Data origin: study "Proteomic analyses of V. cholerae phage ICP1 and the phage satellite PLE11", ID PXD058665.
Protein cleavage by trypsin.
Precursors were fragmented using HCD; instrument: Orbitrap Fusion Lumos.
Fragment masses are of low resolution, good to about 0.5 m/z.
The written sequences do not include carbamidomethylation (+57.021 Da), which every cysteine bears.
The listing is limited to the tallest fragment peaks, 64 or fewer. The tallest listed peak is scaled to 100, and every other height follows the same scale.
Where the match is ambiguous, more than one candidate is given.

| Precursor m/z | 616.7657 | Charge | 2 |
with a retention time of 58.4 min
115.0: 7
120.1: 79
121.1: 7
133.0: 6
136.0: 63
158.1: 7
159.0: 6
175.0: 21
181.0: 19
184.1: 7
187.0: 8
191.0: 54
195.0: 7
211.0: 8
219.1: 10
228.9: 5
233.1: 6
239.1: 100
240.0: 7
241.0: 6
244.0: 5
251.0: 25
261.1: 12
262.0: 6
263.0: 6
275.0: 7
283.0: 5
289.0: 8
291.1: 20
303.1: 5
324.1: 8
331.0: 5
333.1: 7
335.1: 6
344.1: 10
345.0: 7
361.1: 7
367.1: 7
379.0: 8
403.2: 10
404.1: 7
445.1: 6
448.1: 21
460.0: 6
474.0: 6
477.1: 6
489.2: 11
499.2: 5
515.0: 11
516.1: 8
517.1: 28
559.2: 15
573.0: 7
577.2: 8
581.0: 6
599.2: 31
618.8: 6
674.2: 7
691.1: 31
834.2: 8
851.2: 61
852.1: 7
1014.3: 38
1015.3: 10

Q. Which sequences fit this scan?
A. AFYCNESWR (prob. 99%)

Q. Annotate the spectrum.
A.
mz,ion
120.1,F immonium
136.0,Y immonium
158.1,y1-NH3
175.0,y1
191.0,a2
219.1,b2
289.0,y4++
344.1,y2-NH3
361.1,y2
448.1,y3
559.2,y4-H2O
577.2,y4
674.2,y5-NH3
691.1,y5
834.2,y6-NH3
851.2,y6
852.1,y6 isotope
1014.3,y7
1015.3,y7 isotope